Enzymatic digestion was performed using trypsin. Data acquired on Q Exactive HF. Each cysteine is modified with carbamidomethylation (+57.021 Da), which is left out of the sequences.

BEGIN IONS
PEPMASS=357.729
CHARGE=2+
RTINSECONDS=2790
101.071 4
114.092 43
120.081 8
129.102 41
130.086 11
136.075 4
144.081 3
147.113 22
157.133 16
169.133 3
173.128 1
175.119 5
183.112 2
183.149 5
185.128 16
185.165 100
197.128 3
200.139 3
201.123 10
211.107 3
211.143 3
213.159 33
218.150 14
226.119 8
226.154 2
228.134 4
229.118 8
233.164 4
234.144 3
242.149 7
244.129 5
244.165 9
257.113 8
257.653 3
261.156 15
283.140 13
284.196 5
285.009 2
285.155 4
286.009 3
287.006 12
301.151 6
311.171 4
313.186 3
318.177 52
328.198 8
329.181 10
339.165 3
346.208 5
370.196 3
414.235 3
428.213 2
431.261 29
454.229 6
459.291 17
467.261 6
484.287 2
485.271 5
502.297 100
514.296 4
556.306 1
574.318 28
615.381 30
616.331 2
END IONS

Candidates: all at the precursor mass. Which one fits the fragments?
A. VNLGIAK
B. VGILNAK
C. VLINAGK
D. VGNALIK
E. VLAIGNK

E, namely VLAIGNK. Matching b and y ions: 3 for A, 3 for B, 4 for C, 2 for D and 8 for E.

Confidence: near certain
Marked peaks:
  129.102 y1-18
  130.086 y1-17
  147.113 y1
  157.133 internal LA-28
  185.128 internal LA
  185.165 a2
  213.159 b2
  242.149 internal AIG
  244.129 y2-17
  261.156 y2
  284.196 b3
  285.155 internal IGN
  301.151 y3-17
  318.177 y3
  414.235 y4-17
  431.261 y4
  485.271 y5-17
  502.297 y5
  615.381 y6